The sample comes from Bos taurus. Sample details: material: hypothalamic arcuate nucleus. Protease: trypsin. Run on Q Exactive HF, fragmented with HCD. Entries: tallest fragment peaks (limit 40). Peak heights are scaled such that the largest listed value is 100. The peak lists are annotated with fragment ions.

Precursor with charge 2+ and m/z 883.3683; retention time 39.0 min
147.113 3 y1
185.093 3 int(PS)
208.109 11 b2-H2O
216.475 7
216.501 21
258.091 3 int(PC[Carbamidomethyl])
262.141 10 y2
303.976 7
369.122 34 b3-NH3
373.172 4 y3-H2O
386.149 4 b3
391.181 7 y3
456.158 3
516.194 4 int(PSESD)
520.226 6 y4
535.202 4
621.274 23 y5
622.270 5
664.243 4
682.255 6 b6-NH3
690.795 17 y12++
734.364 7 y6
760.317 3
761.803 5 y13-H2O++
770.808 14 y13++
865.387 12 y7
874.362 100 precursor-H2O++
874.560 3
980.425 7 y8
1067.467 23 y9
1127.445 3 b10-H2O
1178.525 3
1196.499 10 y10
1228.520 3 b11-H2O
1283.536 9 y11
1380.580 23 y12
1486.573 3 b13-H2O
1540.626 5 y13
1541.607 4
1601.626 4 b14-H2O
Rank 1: QPC[Carbamidomethyl]PSESDMITEEDK
Match confidence: 99%
Also possible: none
Formula: C70H112N18O31S2 | Monoisotopic mass: 1764.7182 Da | Mass error: +2.2 ppm | Share of listed intensity explained: 85% | Bond coverage: 13 of 14 | Protein: PC4 and SFRS1-interacting protein (PSIP1, Q8MJG1) | Organism: Bos taurus | Residues whose order the peaks leave open: Q1-P2